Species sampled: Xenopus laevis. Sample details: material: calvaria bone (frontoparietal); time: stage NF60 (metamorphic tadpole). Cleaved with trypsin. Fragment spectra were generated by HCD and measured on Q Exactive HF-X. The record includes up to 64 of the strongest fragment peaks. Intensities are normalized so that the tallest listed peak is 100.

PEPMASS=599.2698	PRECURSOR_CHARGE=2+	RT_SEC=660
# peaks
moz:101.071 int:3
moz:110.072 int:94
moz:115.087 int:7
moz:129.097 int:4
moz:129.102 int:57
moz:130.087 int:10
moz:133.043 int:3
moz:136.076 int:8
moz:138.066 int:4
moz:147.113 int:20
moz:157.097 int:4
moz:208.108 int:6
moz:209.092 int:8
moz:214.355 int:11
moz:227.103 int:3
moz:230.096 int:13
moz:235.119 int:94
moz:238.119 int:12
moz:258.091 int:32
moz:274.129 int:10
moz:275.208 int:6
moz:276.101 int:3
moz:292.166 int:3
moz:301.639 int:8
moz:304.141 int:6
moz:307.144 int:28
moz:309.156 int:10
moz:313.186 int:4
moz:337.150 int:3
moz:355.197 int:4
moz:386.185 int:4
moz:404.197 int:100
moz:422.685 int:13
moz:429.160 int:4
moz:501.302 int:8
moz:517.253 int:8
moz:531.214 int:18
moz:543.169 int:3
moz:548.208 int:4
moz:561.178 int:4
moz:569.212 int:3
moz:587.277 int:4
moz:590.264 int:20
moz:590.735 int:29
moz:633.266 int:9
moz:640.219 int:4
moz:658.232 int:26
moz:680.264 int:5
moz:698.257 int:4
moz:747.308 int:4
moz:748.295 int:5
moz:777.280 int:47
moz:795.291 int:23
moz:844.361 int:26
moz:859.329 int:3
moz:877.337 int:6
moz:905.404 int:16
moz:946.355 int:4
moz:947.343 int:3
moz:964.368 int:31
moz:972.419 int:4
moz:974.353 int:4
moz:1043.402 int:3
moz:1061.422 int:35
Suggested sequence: QPGAPC[Carbamidomethyl]SSHEK
Confidence in the match: 0.99
Modified residues: carbamidomethylation on C6 | Bond coverage: 5 of 10 | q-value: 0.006
Fragment annotation:
- y1+ +K, 147.113
- y5+, 587.277
- y6+ +C[Carbamidomethyl], 747.308
- y7+ +P, 844.361
- y7++, 422.685
- y9+ +GA, 972.419
- y1-H2O+, 129.102
- y1-NH3+, 130.087
- b2-H2O+, 208.108
- b2-NH3+, 209.092
- b4-NH3+, 337.150
- a1+, 101.071
- p-H2O++, 590.264
- int PC[Carbamidomethyl]SSH, 569.212
- int PC[Carbamidomethyl]SSHE, 698.257
- imm. H, 110.072
- imm. C(cam), 133.043